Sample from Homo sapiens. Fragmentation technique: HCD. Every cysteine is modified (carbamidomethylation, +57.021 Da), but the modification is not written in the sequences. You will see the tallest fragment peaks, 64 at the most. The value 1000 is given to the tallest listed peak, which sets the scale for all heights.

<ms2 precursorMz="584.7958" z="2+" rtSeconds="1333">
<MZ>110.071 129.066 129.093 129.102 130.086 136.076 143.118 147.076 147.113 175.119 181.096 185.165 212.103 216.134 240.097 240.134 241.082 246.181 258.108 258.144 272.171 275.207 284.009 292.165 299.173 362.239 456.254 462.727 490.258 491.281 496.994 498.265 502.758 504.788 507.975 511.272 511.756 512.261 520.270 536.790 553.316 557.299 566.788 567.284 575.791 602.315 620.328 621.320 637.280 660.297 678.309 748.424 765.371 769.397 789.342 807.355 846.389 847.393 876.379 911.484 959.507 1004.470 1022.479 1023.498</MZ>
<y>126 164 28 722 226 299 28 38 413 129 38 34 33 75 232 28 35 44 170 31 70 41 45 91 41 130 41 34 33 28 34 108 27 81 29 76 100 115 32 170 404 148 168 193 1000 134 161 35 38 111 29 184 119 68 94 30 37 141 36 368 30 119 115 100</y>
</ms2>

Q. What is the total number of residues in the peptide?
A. The peptide has 9 residues.

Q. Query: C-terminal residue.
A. K, lysine.

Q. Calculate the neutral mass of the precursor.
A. 1167.577 Da, where the mass equals 2 times (m/z − 1.00728).

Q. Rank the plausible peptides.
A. EQYKEESKK [secure]

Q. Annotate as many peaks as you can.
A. 129.102 is y1-H2O+, 130.086 is y1-NH3+, 136.076 is immonium Y, 147.113 is y1+, 216.134 is int SK, 240.097 is b2-H2O+, 240.134 is int KE-H2O, 241.082 is b2-NH3+, 258.108 is b2+, 258.144 is int KE, 275.207 is y2+, 292.165 is int YK, 362.239 is y3+, 491.281 is y4+, 511.272 is y8-H2O++, 511.756 is y8-NH3++, 512.261 is y8-NH3++ M+1, 520.270 is y8++, 575.791 is precursor-H2O++, 602.315 is y5-H2O+, 620.328 is y5+, 660.297 is b5-H2O+, 678.309 is b5+, 748.424 is y6+, 789.342 is b6-H2O+, 807.355 is b6+, 876.379 is b7-H2O+, 911.484 is y7+, 1004.470 is b8-H2O+, 1022.479 is b8+